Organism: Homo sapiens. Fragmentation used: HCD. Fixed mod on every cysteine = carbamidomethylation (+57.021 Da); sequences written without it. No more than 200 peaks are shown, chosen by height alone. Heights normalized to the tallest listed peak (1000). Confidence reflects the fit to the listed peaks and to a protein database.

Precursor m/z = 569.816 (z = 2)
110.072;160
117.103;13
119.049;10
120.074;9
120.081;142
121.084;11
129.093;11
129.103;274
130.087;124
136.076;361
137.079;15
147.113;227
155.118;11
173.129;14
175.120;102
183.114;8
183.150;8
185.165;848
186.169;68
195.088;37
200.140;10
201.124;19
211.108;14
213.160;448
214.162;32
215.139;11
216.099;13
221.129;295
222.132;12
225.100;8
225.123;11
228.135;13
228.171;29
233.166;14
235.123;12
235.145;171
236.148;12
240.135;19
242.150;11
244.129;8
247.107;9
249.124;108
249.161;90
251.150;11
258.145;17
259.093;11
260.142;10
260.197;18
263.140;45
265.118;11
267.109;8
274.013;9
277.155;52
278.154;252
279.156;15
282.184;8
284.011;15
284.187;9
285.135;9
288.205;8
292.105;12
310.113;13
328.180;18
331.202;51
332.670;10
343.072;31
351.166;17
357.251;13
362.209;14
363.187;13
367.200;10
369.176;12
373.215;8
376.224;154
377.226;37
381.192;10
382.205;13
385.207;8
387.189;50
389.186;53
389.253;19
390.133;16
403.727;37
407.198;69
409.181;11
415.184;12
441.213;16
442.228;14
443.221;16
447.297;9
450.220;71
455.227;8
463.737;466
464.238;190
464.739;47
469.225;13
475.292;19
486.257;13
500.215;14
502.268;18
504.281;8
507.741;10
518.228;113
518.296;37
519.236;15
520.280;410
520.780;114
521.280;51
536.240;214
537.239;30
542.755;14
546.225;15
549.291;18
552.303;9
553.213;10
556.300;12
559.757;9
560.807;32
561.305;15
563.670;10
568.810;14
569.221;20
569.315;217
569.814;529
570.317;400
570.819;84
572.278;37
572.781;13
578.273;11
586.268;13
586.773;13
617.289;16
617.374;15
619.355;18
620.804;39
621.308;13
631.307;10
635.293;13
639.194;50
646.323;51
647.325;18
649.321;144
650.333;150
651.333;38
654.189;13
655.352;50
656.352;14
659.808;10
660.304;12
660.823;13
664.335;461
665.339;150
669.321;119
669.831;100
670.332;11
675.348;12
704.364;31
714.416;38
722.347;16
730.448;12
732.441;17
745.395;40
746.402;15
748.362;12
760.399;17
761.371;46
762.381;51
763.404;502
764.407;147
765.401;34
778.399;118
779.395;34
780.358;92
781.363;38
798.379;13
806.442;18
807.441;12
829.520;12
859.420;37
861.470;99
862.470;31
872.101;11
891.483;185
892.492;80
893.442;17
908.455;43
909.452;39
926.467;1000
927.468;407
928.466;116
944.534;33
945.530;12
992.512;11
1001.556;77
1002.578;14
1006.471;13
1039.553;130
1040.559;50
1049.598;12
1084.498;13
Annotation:
147.11,y1 +K
278.15,y2 +M
407.20,y3 +E
536.24,y4 +E
664.34,y5 +K
332.67,y5++
763.40,y6 +V
382.21,y6++
926.47,y7 +Y
463.74,y7++
1039.55,y8 +L
520.28,y8++
213.16,b2 +VL
376.22,b3 +Y
475.29,b4 +V
861.47,b7 +KEE
992.51,b8 +M
129.10,y1-H2O
130.09,y1-NH3
260.14,y2-H2O
389.19,y3-H2O
518.23,y4-H2O
646.32,y5-H2O
745.40,y6-H2O
908.46,y7-H2O
455.23,y7-NH3++
714.42,b6-H2O
185.17,a2
447.30,a4
560.81,prec-H2O++
569.81,prec++
228.17,int(VK)
235.15,int(YV-CO)
240.14,int(KE-H2O)
249.16,int(LY-CO)
258.15,int(KE)
259.09,int(EE)
263.14,int(YV)
277.16,int(LY)
369.18,int(KEE-H2O)
387.19,int(KEE)
390.13,int(EEM)
486.26,int(VKEE)
136.08,imm(Y)
137.08,imm(Y) isotope
186.17,a2 isotope
214.16,b2 isotope
236.15,int(YV-CO) isotope
279.16,y2 isotope
377.23,b3 isotope
464.24,y7++ isotope
464.74,y7++ 2nd isotope
519.24,y4-H2O isotope
520.78,y8++ isotope
521.28,y8++ 2nd isotope
537.24,y4 isotope
561.31,prec-H2O++ isotope
570.32,prec++ isotope
570.82,prec++ 2nd isotope
647.33,y5-H2O isotope
665.34,y5 isotope
746.40,y6-H2O isotope
764.41,y6 isotope
862.47,b7 isotope
909.45,y7-H2O isotope
927.47,y7 isotope
928.47,y7 2nd isotope
1040.56,y8 isotope
Top candidate: VLYVKEEMK
Match confidence: firm
Molecular formula: C52H87N11O15S
Calculated monoisotopic mass: 1137.6104 Da
Intensity explained: 70%
Cleavages seen: 8 of 8
Taxon: Homo sapiens
Precursor neutral mass: 1137.617 Da
Order not shown by the fragments: none